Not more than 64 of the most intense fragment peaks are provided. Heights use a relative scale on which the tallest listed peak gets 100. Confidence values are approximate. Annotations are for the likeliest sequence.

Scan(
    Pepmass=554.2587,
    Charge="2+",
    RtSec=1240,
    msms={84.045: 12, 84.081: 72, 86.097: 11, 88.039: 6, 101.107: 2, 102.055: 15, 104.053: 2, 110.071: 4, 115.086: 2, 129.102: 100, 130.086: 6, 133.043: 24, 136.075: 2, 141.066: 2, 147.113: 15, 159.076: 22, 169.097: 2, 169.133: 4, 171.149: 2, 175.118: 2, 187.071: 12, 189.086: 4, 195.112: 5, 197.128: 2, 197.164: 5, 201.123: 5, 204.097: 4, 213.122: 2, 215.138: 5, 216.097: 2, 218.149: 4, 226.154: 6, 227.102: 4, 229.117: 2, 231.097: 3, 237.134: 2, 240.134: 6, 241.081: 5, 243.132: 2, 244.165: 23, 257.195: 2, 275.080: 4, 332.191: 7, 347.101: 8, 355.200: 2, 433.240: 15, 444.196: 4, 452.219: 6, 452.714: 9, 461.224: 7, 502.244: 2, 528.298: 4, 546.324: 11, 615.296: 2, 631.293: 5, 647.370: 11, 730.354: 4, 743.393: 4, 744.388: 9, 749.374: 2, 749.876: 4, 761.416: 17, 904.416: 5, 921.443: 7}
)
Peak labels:
y1: 147.113
y2: 218.149
y3: 332.191
y4: 433.240
y5: 546.324
y6: 647.370
y7: 761.416
y8: 921.443
y8++: 461.224
b2: 187.071
b3: 347.101
y1-H2O: 129.102
y1-NH3: 130.086
y2-NH3: 201.123
y7-NH3: 744.388
y8-NH3: 904.416
y8-H2O++: 452.219
y8-NH3++: 452.714
a1: 88.039
a2: 159.076
K-NH3 immonium: 84.081
L/I immonium: 86.097
K immonium: 101.107
C(cam) immonium: 133.043
Peptide call: DAC(+57.02)NTLTNAK
Conf.: 99%
Mods: carbamidomethylation on C3
Molecular formula: C43H74N14O18S
Precursor mass error: +0.2 ppm
Explained intensity: 70%
Protein match: MD-2-related lipid-recognition domain-containing protein (A0A7M7QFE0)
Protein's organism: Nasonia vitripennis
Measured neutral mass: 1106.503 Da
Order taken from the database: D1-A2

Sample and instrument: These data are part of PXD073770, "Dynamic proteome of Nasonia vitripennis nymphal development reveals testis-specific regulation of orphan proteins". Sample source (organism): Nasonia vitripennis. Peptides were generated by digestion with trypsin. Instrument of acquisition: Q Exactive HF.